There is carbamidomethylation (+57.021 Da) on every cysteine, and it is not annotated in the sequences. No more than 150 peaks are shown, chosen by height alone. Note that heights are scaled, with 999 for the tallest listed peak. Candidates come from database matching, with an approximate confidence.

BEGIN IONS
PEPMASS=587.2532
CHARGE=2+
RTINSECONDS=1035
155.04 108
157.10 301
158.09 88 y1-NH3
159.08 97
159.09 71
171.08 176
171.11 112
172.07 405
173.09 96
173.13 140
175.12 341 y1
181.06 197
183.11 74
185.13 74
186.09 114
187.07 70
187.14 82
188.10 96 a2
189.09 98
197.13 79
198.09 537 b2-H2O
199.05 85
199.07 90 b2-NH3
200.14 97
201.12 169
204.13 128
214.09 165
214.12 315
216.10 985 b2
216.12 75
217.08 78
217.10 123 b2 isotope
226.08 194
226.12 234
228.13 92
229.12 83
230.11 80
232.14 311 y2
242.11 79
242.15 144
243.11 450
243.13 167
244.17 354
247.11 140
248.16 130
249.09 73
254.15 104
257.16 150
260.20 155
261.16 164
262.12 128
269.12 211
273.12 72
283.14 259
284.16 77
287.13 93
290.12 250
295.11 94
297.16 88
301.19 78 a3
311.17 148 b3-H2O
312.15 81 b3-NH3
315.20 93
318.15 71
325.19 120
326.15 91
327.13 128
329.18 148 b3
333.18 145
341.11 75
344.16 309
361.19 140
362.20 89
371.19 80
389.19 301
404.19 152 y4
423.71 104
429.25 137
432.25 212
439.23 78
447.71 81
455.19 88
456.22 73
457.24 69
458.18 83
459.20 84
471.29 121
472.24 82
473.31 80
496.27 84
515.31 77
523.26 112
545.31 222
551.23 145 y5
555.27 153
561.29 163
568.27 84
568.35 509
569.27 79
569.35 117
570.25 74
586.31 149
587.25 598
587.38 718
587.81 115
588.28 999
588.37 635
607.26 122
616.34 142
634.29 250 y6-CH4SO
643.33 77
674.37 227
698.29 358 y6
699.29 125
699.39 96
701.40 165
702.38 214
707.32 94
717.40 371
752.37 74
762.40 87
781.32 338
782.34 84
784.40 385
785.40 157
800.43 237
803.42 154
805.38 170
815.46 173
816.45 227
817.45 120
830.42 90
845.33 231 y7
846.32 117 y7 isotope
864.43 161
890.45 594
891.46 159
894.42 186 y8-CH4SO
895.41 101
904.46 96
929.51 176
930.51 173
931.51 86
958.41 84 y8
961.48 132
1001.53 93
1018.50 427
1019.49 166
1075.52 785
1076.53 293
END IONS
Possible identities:
1) TNIM[+15.9949]FM[+15.9949]GDGR (0.99)
Mods: oxidation on M4 and oxidation on M6 | Theoretical neutral mass: 1172.4954 Da | Explained intensity: 17% | Backbone bonds with an ion: 7 of 9 | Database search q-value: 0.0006 | Neutral mass: 1172.492 Da
Apparently also in the isolation window: VGGASELEVGEK [z=2] - 157.10 b2, 214.12 b3, 333.18 y3, 432.25 y4, 674.37 y6, 803.42 y7, 890.45 y8, 961.48 y9, 1018.50 y10, 1075.52 y11

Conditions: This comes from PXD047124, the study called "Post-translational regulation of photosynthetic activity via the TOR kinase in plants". Source species: Nicotiana benthamiana. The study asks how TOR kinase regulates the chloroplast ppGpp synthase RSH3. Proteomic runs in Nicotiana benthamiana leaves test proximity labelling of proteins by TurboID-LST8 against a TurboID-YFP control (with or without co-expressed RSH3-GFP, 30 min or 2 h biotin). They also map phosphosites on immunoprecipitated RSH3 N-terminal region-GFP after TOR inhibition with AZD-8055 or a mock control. The sample: material: leaf; treatment: biotin labelling; time: 30 min; extract: streptavidin enrichment of biotinylated proteins. The peptides come from proteins digested with trypsin. Instrument and fragmentation method: Q Exactive, HCD.